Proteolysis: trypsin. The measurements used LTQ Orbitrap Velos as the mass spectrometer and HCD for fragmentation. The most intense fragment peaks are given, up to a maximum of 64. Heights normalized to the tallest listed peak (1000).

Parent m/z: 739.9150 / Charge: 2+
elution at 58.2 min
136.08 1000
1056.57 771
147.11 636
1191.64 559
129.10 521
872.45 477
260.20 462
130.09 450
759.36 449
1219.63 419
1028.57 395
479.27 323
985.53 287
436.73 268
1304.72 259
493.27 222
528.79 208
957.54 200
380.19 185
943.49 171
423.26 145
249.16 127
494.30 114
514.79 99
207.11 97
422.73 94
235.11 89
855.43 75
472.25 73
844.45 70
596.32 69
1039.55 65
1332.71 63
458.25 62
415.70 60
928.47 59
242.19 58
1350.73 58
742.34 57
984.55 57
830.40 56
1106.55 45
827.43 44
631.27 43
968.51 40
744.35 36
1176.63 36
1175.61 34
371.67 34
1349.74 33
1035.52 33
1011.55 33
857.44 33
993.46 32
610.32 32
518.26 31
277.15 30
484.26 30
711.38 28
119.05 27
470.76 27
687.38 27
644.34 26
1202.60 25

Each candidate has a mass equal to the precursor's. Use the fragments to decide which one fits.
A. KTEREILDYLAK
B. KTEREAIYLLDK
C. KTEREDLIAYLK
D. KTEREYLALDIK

Selected: C, KTEREDLIAYLK. Ion matches (b and y): 7 for A, 4 for B, 17 for C and 7 for D.

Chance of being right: 99%
Ions assigned: 129.10 (y1-H2O); 130.09 (y1-NH3); 136.08 (Y immonium); 147.11 (y1); 207.11 (int. AY-CO); 235.11 (int. AY); 242.19 (y2-H2O); 249.16 (int. YL-CO); 260.20 (y2); 277.15 (int. YL); 371.67 (b6-NH3++); 380.19 (b6++); 423.26 (y3); 436.73 (b7++); 484.26 (b8-H2O++); 493.27 (b8++); 494.30 (y4); 528.79 (b9++); 610.32 (b10++); 644.34 (b5); 742.34 (b6-NH3); 759.36 (b6); 844.45 (a7); 855.43 (b7-NH3); 872.45 (b7); 957.54 (a8); 968.51 (b8-NH3); 985.53 (b8); 1028.57 (a9); 1039.55 (b9-NH3); 1056.57 (b9); 1191.64 (a10); 1202.60 (b10-NH3); 1219.63 (b10); 1304.72 (a11); 1332.71 (b11); 1350.73 (y11)